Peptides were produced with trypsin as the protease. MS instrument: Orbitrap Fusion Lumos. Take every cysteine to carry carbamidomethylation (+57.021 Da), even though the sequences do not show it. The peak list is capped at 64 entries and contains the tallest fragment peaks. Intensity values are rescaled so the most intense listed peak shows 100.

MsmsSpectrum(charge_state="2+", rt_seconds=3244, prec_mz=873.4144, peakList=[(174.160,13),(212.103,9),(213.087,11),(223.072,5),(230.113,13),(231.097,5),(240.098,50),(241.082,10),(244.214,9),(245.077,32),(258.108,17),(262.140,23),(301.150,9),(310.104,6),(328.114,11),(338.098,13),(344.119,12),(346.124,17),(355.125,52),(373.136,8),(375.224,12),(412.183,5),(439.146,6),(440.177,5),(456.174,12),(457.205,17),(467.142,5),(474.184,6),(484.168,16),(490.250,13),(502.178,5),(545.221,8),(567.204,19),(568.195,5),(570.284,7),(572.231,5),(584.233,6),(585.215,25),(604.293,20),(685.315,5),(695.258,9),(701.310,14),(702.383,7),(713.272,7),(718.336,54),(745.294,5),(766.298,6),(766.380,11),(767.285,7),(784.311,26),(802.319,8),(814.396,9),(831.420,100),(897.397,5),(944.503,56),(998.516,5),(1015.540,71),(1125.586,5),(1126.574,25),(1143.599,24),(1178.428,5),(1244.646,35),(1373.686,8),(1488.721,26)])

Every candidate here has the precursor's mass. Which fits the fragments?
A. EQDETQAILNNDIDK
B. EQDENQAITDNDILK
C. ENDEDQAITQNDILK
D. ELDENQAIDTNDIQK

A, namely EQDETQAILNNDIDK. b and y ion matches: 16 for A, 6 for B, 0 for C and 0 for D.

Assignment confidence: confident
Interpreted peaks: 831.420 -> y7; 1015.540 -> y9; 944.503 -> y8; 718.336 -> y6; 355.125 -> b3-H2O; 240.098 -> b2-H2O; 1244.646 -> y11; 245.077 -> internal DE; 784.311 -> b7-H2O; 1488.721 -> y13; 1126.574 -> y10-NH3; 585.215 -> b5-H2O; 1143.599 -> y10; 262.140 -> y2; 604.293 -> y5; 346.124 -> internal DET; 258.108 -> b2; 457.205 -> internal LNND; 484.168 -> b4-H2O; 701.310 -> y6-NH3; 490.250 -> y4; 230.113 -> a2; 375.224 -> y3; 344.119 -> internal NND; 328.114 -> internal DET-H2O; 213.087 -> internal ET-H2O; 241.082 -> b2-NH3; 301.150 -> internal TQA; 814.396 -> y7-NH3; 373.136 -> b3; 802.319 -> b7; 1373.686 -> y12; 713.272 -> b6-H2O; 474.184 -> a4; 502.178 -> b4; 998.516 -> y9-NH3; 897.397 -> b8-H2O; 231.097 -> internal ET; 1125.586 -> y10-H2O